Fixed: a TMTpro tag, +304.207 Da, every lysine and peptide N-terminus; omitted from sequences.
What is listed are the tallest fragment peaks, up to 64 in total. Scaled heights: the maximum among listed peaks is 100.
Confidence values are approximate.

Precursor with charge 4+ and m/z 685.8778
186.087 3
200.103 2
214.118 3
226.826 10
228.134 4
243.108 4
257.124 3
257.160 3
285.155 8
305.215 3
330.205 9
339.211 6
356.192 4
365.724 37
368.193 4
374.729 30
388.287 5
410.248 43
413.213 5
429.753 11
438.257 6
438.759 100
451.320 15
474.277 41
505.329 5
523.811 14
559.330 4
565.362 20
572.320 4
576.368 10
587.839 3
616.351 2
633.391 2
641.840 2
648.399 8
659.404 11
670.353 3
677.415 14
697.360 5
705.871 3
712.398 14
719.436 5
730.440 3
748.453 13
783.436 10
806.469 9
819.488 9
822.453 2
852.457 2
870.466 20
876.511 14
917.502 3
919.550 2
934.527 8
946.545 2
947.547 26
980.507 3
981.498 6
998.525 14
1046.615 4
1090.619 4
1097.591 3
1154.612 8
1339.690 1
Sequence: SLATAAGAVAGGVAGQGVQSAM(ox)NK
Match confidence: 99%
Elemental formula: C103[13C]14H200N30[15N]4O38S
Calculated monoisotopic mass: 2739.4835 Da
Backbone bonds with an ion: 19 of 23
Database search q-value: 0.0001
Residues the ladder does not order: S1-L2, A10-V13
Interpreted peaks: 186.087 -> internal-AGG, 200.103 -> internal-AAG, 214.118 -> internal-GGV, 228.134 -> internal-GAV, 243.108 -> internal-GQG, 257.124 -> internal-AGQ, 285.155 -> internal-QGV, 305.215 -> intact tag, 356.192 -> internal-VAGQ, 413.213 -> internal-QGVQ, 451.320 -> y1, 505.329 -> b2, 565.362 -> y2, 576.368 -> b3, 641.840 -> y9(2+), 648.399 -> y3-64, 659.404 -> b4-18, 670.353 -> y10(2+), 677.415 -> b4, 697.360 -> y11-17(2+), 705.871 -> y11(2+), 712.398 -> y3, 719.436 -> y4-64, 730.440 -> b5-18, 748.453 -> b5, 783.436 -> y4, 806.469 -> y5-64, 819.488 -> b6, 852.457 -> y5-18, 870.466 -> y5, 876.511 -> b7, 919.550 -> a8, 934.527 -> y6-64, 947.547 -> b8, 980.507 -> y6-18, 981.498 -> y6-17, 998.525 -> y6, 1046.615 -> b9, 1090.619 -> y8-64, 1097.591 -> y7, 1154.612 -> y8, 1339.690 -> y10

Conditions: The enzyme used for digestion was trypsin. Mass spectrometer used: Orbitrap Fusion Lumos.